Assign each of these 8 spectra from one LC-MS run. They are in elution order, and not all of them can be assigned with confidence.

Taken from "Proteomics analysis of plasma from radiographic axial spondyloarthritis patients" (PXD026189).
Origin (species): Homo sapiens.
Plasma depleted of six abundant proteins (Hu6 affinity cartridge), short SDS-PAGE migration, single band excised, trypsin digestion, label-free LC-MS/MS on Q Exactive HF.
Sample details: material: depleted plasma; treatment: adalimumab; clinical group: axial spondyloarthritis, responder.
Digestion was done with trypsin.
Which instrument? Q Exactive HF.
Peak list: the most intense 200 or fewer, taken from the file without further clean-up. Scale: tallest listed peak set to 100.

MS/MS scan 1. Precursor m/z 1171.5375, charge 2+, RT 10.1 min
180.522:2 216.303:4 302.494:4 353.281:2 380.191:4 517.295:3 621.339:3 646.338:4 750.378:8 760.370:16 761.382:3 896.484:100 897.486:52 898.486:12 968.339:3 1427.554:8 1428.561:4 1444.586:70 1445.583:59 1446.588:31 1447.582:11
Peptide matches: not identified

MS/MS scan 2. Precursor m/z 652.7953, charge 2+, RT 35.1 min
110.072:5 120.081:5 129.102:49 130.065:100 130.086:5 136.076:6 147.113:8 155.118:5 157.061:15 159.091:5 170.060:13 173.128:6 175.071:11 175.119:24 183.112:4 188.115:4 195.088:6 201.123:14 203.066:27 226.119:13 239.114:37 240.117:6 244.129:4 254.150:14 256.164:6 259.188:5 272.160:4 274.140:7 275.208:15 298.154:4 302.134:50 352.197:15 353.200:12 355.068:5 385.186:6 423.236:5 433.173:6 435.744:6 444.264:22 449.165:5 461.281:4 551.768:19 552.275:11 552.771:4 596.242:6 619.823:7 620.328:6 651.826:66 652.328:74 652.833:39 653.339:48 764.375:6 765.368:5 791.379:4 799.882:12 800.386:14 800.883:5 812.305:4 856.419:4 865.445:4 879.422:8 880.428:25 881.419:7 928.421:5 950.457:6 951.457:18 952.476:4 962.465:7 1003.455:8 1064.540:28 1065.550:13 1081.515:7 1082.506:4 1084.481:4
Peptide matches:
1. SDVM[Oxidation]YTDW[Oxidation]KK | about even
Peak assignments: b(3) 302.134 | y(1)-H2O 129.102 | b(2) 203.066 | y(8)²⁺ 551.768 | y(2) 275.208 | y(8)²⁺ 13C 552.275 | a(2) 175.071 | y(1) 147.113 | y(7) 1003.455 | a(3) 274.140 | Imm-Y 136.076 | Imm-W 159.091 | y(1)-NH3 130.086 | b(4) 449.165 | y(8)²⁺ 13C2 552.771 | y(6) 856.419

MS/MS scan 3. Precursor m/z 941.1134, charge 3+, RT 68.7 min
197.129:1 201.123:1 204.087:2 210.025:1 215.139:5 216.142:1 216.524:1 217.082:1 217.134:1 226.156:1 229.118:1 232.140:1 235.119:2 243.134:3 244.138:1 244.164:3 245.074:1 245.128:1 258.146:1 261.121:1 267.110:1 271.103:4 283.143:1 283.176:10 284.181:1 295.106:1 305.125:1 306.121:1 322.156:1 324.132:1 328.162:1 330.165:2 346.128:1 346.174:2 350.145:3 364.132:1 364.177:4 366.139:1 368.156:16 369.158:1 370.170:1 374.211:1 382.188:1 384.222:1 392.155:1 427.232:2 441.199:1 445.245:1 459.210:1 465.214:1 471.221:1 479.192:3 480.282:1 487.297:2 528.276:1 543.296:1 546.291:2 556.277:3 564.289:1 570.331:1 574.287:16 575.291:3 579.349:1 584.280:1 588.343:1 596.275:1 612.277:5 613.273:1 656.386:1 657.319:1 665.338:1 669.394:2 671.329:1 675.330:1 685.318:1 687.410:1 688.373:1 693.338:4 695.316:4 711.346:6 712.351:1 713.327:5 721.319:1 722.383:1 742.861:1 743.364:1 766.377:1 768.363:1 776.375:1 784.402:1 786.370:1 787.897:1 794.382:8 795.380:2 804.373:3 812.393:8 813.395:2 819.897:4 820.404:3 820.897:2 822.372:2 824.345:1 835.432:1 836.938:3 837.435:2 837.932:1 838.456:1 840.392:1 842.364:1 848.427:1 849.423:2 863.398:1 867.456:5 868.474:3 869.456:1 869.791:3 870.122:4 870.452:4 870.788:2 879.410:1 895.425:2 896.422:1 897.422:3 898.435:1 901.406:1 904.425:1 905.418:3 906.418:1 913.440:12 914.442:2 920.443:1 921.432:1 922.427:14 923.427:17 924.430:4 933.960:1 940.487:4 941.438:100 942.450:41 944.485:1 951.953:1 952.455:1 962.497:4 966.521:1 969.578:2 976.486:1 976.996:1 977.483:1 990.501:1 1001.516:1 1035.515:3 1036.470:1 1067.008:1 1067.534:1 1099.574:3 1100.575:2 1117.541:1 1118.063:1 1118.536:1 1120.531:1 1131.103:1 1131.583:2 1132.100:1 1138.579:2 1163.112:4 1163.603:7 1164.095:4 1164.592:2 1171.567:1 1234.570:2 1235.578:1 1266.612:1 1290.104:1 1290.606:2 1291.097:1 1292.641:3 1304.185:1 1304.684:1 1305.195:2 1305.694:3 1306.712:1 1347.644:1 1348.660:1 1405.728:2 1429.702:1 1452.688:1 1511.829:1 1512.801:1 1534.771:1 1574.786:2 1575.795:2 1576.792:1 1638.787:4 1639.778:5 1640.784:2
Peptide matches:
1. LESEETMVLEAHDAQGDVPVTVTVHD | highly likely
Peak assignments: y(8) 867.456 | a(2) 215.139 | y(2) 271.103 | b(2) 243.134 | y(16)-NH3²⁺ 822.372 | y(17)²⁺ 895.425 | y(11) 1138.579 | b(3) 330.165 | y(24)²⁺ 13C 1290.606 | y(6) 671.329 | y(24)²⁺ 1290.104 | y(21)²⁺ 1117.541 | y(15)-H2O²⁺ 786.370 | y(4) 471.221 | y(20)²⁺ 1067.008 | y(18)²⁺ 13C 952.455 | y(18)²⁺ 951.953 | y(9) 966.521 | y(19)²⁺ 1001.516 | b(4)-H2O 441.199 | y(14) 1452.688 | b(12)²⁺ 685.318 | y(12) 1266.612 | b(15)²⁺ 842.364 | b(8)-H2O 901.406 | y(3) 370.170 | b(2) 13C 244.138 | a(2) 13C 216.142 | b(4) 459.210

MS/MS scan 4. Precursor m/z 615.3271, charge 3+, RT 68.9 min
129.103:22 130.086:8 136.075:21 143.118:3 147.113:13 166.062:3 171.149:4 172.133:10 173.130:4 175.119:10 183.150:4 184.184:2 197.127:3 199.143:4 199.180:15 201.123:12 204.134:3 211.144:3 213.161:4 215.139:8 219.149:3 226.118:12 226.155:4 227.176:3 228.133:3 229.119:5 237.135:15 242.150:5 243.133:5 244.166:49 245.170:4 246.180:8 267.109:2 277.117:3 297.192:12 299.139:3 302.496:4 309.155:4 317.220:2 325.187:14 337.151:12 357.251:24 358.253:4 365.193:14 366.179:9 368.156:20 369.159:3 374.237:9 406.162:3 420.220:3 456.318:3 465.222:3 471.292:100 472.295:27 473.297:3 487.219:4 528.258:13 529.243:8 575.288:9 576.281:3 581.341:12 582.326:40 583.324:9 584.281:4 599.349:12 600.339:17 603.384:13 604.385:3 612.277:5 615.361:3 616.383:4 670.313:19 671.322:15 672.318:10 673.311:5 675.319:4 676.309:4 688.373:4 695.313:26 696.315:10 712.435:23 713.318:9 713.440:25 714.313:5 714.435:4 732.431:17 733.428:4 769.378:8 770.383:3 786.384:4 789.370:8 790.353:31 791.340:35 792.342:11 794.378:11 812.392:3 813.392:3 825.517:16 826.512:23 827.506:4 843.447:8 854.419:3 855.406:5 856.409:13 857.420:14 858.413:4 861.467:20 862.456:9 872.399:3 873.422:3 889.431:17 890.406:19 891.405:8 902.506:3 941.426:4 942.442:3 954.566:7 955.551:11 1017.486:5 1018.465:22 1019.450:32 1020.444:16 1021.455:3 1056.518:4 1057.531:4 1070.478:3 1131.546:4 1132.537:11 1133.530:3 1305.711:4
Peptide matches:
1. VHQYFN[Deamidated]VELIQPGAVK selected as M+1 | about even
2. VHQ[Deamidated]YFN[Deamidated]VELIQPGAVK | less likely
3. VHQ[Deamidated]YFNVELIQPGAVK selected as M+1 | less likely
The extra dalton could be deamidation or an isotope peak.
Peak assignments for the leading candidate: y(5) 471.292 | y(6)-NH3 582.326 | b(6) 790.353 | y(5) 13C 472.295 | y(7) 13C 713.440 | y(7) 712.435 | y(1)-H2O 129.103 | b(8) 1018.465 | Imm-Y 136.075 | b(7) 889.431 | y(8) 825.517 | b(2) 237.135 | int(PGAV) 325.187 | b(3) 365.193 | b(4) 528.258 | y(1) 147.113 | int(PGA) 226.118 | y(6) 599.349 | y(4) 374.237 | y(6)-NH3 13C 583.324 | y(2) 246.180 | y(1)-NH3 130.086 | y(9) 954.566 | b(5) 675.319 | b(9) 1131.546 | y(5) 13C2 473.297 | b(7)-NH3 872.399 | int(GAV) 228.133 | y(3) 317.220

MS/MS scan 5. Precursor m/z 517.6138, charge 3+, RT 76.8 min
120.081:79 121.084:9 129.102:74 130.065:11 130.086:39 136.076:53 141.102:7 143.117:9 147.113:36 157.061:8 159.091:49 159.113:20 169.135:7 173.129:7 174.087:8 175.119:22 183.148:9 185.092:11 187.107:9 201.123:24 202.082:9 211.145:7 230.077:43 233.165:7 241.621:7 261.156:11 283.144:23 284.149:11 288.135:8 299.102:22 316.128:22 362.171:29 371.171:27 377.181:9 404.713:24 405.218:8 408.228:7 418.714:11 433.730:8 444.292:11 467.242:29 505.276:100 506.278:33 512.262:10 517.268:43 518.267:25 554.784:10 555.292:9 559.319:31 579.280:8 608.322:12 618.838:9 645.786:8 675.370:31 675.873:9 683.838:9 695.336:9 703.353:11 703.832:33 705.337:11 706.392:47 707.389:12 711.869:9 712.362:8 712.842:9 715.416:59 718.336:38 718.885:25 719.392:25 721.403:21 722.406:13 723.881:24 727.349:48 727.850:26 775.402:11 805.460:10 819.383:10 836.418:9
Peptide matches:
1. NSLKIEIPLPFGGK and a calcium ion in place of two protons (+37.947 Da), position not fixed by the fragments | highly likely
Peak assignments: y(5) 505.276 | Imm-F 120.081 | y(1)-H2O 129.102 | y(7) 715.416 | y(1)-NH3 130.086 | y(1) 147.113 | y(5) 13C 506.278 | y(12)²⁺ 675.370 | b(6)²⁺ 362.171 | b(8)²⁺ 467.242 | y(13)²⁺ 13C 719.392 | y(13)²⁺ 718.885 | b(7)²⁺ 418.714 | y(3) 261.156 | y(10)²⁺ 554.784 | b(7)-NH3 819.383 | b(7) 836.418 | y(11)²⁺ 618.838 | y(12)²⁺ 13C 675.873 | Imm-F 13C 121.084 | b(2) 202.082 | y(2)-NH3 187.107 | a(2) 174.087 | y(4) 408.228

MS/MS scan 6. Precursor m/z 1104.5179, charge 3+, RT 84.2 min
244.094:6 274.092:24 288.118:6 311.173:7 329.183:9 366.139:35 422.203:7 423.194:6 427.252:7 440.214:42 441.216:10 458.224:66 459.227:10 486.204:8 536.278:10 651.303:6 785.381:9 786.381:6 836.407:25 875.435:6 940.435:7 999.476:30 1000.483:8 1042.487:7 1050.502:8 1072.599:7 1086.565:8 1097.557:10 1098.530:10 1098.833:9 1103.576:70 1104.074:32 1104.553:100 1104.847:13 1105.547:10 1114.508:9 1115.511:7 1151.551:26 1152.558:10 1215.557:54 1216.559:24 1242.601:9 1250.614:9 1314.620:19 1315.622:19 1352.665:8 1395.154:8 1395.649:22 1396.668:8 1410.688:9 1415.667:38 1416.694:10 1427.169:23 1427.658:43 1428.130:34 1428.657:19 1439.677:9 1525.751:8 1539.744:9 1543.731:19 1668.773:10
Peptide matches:
1. Q[Deamidated]AKEPC[Carbamidomethyl]VESLVSQYFQTVTDYGKDLM[Oxidation]EK selected as M+1 | highly likely
Peak assignments: b(4) 458.224 | y(10) 1215.557 | b(4)-H2O 440.214 | y(12) 1415.667 | y(8) 999.476 | y(10)-CH4SO 1151.551 | y(7) 836.407 | y(10) 13C 1216.559 | y(24)²⁺ 1427.169 | y(11) 13C 1315.622 | y(13) 1543.731 | y(11) 1314.620 | p-NH3³⁺ 1098.530 | y(4) 536.278 | y(10)-CH4SO 13C 1152.558 | b(4)-H2O 13C 441.216 | b(4) 13C 459.227 | b(3) 329.183 | b(13)-H2O 1439.677 | b(11) 1242.601 | y(9) 1114.508 | y(8) 13C 1000.483 | int(EPC[Carbamidomethyl]V) 486.204 | y(9) 13C 1115.511 | b(3)-H2O 311.173 | y(5) 651.303 | y(3) 423.194

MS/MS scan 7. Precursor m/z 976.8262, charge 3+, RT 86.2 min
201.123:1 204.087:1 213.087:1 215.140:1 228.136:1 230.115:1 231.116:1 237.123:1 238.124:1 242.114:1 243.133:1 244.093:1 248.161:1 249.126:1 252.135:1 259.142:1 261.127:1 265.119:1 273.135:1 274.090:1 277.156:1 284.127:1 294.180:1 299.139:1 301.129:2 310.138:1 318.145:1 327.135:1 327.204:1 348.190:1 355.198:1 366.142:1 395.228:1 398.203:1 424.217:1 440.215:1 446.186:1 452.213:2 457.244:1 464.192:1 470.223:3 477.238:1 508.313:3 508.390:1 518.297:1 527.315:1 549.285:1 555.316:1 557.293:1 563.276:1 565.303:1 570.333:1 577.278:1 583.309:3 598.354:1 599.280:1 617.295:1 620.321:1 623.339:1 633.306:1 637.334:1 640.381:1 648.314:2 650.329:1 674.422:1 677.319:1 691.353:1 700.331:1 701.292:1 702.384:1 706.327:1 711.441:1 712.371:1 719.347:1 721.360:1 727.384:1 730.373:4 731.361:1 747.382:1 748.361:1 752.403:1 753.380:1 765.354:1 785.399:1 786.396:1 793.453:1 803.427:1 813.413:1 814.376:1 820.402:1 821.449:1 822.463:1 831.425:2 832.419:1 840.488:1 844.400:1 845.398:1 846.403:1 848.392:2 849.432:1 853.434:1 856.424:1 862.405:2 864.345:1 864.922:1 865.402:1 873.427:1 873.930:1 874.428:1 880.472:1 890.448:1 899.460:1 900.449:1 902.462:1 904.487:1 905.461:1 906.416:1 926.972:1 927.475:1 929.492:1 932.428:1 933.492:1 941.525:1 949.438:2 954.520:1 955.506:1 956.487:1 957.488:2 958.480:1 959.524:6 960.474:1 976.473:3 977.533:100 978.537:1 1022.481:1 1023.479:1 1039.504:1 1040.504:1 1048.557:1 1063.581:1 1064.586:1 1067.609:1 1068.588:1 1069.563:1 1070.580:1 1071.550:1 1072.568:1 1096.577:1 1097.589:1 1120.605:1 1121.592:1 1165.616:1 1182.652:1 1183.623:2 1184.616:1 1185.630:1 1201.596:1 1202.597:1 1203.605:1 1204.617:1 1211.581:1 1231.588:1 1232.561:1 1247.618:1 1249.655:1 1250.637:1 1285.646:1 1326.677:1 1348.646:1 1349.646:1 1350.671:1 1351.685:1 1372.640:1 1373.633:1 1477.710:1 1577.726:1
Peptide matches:
1. GLIKDALEN[Deamidated]IDPATQM[Oxidation]MILNC[Carbamidomethyl]IYFK | more likely than not
2. GLIKDALENIDPATQM[Oxidation]MILNC[Carbamidomethyl]IYFK selected as M+1 | less likely
3. GLIKDALENIDPATQ[Deamidated]M[Oxidation]MILNC[Carbamidomethyl]IYFK | less likely
4. GLIKDALEN[Deamidated]IDPATQMM[Oxidation]ILNC[Carbamidomethyl]IYFK | less likely
Peak assignments for the leading candidate: b(11)-H2O²⁺ 583.309 | b(11) 1183.623 | y(7) 957.488 | y(6) 844.400 | y(3) 457.244 | y(8) 1070.580 | y(2) 294.180 | y(9) 1201.596 | b(9) 955.506 | b(11) 13C 1184.616 | y(9) 13C 1202.597 | y(6) 13C 845.398 | y(9) 13C2 1203.605 | y(10) 1348.646 | b(8) 840.488 | y(14)²⁺ 13C 873.930 | b(7) 711.441 | b(10) 1068.588 | y(10) 13C 1349.646 | y(14)²⁺ 873.427 | y(14)-NH3²⁺ 864.922 | b(8)-H2O 822.463 | b(6) 598.354 | y(14)²⁺ 13C2 874.428 | y(9) 13C3 1204.617 | y(12) 1577.726 | b(11) 13C2 1185.630 | b(11)-H2O 1165.616 | y(6) 13C2 846.403 | y(2)-NH3 277.156 | b(5) 527.315 | y(4) 570.333 | int(PATQ) 398.203 | y(3)-NH3 440.215

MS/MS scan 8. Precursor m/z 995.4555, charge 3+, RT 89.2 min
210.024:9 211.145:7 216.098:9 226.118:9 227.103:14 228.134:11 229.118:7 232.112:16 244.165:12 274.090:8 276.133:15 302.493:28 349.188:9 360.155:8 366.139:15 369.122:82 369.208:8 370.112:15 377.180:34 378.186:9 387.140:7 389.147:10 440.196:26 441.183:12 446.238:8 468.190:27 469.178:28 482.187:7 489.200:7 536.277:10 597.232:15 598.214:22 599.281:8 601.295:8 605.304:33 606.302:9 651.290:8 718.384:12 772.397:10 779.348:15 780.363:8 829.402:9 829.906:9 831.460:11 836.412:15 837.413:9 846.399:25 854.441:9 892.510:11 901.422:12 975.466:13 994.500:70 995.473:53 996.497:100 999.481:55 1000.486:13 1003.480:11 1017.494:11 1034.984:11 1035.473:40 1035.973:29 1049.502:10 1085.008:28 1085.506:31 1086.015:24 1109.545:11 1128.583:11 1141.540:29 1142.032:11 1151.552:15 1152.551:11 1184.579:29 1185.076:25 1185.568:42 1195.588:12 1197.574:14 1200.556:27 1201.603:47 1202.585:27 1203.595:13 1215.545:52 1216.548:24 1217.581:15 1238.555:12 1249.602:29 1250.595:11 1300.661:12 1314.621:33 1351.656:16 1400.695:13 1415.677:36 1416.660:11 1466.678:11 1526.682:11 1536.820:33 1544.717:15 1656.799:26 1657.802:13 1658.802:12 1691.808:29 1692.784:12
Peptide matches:
1. EPC[Carbamidomethyl]VESLVSQYFQ[Deamidated]TVTDYGKDLM[Oxidation]EK selected as M+1 | highly likely
Peak assignments: b(3)-H2O 369.122 | y(8) 999.481 | y(10) 1215.545 | y(17)²⁺ 1035.473 | y(12) 1415.677 | y(11) 1314.621 | y(18)²⁺ 13C 1085.506 | y(17)²⁺ 13C 1035.973 | y(21)²⁺ 1249.602 | y(14) 1691.808 | y(19)²⁺ 1141.540 | y(18)²⁺ 1085.008 | b(4)-H2O 468.190 | y(14)²⁺ 846.399 | y(10) 13C 1216.548 | y(18)²⁺ 13C2 1086.015 | b(5)-H2O 597.232 | y(21)-CH4SO²⁺ 1217.581 | y(10)-CH4SO 1151.552 | y(7) 836.412 | y(13) 1544.717 | b(2) 227.103 | y(8) 13C 1000.486 | y(13)-H2O 1526.682 | y(19)-CH4SO²⁺ 1109.545 | y(17)-CH4SO²⁺ 1003.480 | y(10)-CH4SO 13C 1152.551 | y(4) 536.277 | int(C[Carbamidomethyl]VE) 389.147 | y(7) 13C 837.413 | int(YGK) 349.188 | y(10)-H2O²⁺ 599.281 | y(5) 651.290 | b(3) 387.140